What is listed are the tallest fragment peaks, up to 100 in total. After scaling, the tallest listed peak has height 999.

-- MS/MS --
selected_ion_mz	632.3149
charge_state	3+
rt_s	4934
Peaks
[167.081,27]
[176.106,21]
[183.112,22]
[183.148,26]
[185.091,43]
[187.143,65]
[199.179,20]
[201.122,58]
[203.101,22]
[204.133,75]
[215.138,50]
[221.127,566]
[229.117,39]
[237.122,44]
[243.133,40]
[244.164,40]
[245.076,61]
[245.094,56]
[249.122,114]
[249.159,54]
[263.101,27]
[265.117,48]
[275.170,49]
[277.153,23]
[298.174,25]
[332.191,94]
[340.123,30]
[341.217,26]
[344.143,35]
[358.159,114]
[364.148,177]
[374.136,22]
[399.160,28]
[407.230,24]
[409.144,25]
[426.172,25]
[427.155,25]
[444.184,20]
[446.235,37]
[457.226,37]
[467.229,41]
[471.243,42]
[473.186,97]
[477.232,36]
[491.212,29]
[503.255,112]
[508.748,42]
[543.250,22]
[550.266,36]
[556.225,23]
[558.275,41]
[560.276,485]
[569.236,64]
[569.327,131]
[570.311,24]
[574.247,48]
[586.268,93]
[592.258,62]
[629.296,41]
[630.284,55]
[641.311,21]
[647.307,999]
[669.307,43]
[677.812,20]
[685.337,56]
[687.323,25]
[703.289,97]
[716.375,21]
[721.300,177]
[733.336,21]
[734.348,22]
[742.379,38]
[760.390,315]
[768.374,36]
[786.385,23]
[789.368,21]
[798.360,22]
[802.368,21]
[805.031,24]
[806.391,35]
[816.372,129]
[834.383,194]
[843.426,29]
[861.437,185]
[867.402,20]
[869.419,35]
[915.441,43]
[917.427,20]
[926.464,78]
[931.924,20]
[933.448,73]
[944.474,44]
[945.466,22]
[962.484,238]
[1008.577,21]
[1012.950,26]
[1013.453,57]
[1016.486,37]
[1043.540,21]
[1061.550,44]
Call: TFDLDELVTTLSGGNGAGK
Est. probability: 99%
Next best: none close
Modified residues: none
Precursor mass error: -4.8 ppm
Neutral mass: 1893.923 Da
Marked peaks: 647.307: y8+; 221.127: a2+; 560.276: y7+; 760.390: y9+; 962.484: y11+; 834.383: b7+; 861.437: y10+; 721.300: b6+; 364.148: b3+; 816.372: b7-H2O+; 249.122: b2+; 358.159: int(LDE); 503.255: y6+; 473.186: int(DLDE); 703.289: b6-H2O+; 332.191: y4+; 204.133: y2+; 933.448: b8+; 187.143: int(TL-CO); 592.258: b5+; 245.076: int(DE); 201.122: int(VT); 630.284: y8-NH3+; 215.138: int(TL); 275.170: y3+; 574.247: b5-H2O+; 1061.550: y12+; 944.474: y11-H2O+; 185.091: int(TT-H2O); 915.441: b8-H2O+; 471.243: int(LDEL); 629.296: y8-H2O+; 243.133: int(EL); 229.117: int(DL); 742.379: y9-H2O+; 457.226: int(DELV); 1016.486: b9-H2O+; 446.235: y5+; 477.232: b4+; 344.143: int(DLD); 806.391: a7+; 491.212: int(FDLD); 843.426: y10-H2O+; 263.101: int(FD); 945.466: y11-NH3+; 203.101: int(TT); 183.112: int(VT-H2O); 543.250: y7-NH3+; 1043.540: y12-H2O+

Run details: Protein digestion was performed with trypsin. Data were collected with HCD fragmentation on Orbitrap Fusion Lumos.